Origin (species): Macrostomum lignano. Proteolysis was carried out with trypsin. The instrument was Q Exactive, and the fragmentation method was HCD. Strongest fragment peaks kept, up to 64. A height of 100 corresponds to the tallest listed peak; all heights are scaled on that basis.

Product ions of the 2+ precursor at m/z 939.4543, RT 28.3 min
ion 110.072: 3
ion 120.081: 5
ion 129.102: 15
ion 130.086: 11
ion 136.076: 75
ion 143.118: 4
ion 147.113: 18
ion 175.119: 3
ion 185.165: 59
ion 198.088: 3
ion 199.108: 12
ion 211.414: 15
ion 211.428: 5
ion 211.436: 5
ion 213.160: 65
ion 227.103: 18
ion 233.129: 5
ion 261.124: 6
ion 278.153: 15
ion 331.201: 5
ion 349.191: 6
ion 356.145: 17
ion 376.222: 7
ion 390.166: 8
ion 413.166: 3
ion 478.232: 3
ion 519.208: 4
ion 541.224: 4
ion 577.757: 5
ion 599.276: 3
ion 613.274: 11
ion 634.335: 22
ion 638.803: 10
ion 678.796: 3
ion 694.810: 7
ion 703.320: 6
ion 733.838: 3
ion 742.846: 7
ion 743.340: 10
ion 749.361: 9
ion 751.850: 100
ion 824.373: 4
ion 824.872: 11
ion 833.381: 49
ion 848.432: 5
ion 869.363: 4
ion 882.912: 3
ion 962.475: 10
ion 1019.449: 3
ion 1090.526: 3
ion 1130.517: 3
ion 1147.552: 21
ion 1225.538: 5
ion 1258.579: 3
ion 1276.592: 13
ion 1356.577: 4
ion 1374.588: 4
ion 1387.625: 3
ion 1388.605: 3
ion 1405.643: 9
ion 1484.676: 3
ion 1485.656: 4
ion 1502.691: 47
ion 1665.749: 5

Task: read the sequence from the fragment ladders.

Neutral precursor mass: 1876.894 Da, from m/z 939.4543 at charge 2+.

y ions, from the C-terminus, starting at water plus a proton (19.018):
y1 147.113: +128.095 = K
y2 278.153: +131.040 = M
y3 349.191: +71.038 = A
y4 478.232: +129.041 = E
y5 634.335: +156.103 = R
y6 749.361: +115.026 = D
y7 848.432: +99.071 = V
y8 962.475: +114.043 = N
y9 1090.526: +128.051 = Q
y10 1147.552: +57.026 = G
y11 1276.592: +129.040 = E
y12 1405.643: +129.051 = E
y13 1502.691: +97.048 = P
y14 1665.749: +163.058 = Y
The gap from the last y ion to the whole peptide (MH+) is 212.15, which corresponds to perhaps L/I + V (order unknown)

b series, read from the N-terminus, beginning at a proton (1.007):
b2 213.160: +212.153 = perhaps L/I + V (order unknown)
b3 376.222: +163.062 = Y

Together the steps give [gap 212.153]YPEEGQNVDREAMK, with each open stretch written as its mass.

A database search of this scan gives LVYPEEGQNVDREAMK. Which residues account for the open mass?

Gap 212.153 -> LV (212.152)
Peptide mass: 1876.899 Da (calculated).

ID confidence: 99%
Ion assignments:
y(1): 147.113
y(2): 278.153
y(3): 349.191
y(4): 478.232
y(5): 634.335
y(6): 749.361
y(7): 848.432
y(8): 962.475
y(9): 1090.526
y(10): 1147.552
y(11): 1276.592
y(11)^2+: 638.803
y(12): 1405.643
y(12)^2+: 703.320
y(13): 1502.691
y(13)^2+: 751.850
y(14): 1665.749
y(14)^2+: 833.381
y(15)^2+: 882.912
b(2): 213.160
b(3): 376.222
y(1)-H2O: 129.102
y(1)-NH3: 130.086
y(2)-NH3: 261.124
y(10)-NH3: 1130.517
y(11)-H2O: 1258.579
y(12)-H2O: 1387.625
y(12)-NH3: 1388.605
y(12)-NH3^2+: 694.810
y(13)-H2O: 1484.676
y(13)-NH3: 1485.656
y(13)-H2O^2+: 742.846
y(13)-NH3^2+: 743.340
y(14)-H2O^2+: 824.373
y(14)-NH3^2+: 824.872
a(2): 185.165
internal PE-CO: 199.108
internal PE: 227.103
internal PEE: 356.145
internal YPE: 390.166
internal PEEG: 413.166
internal YPEE: 519.208
internal PEEGQ: 541.224
immonium Y: 136.076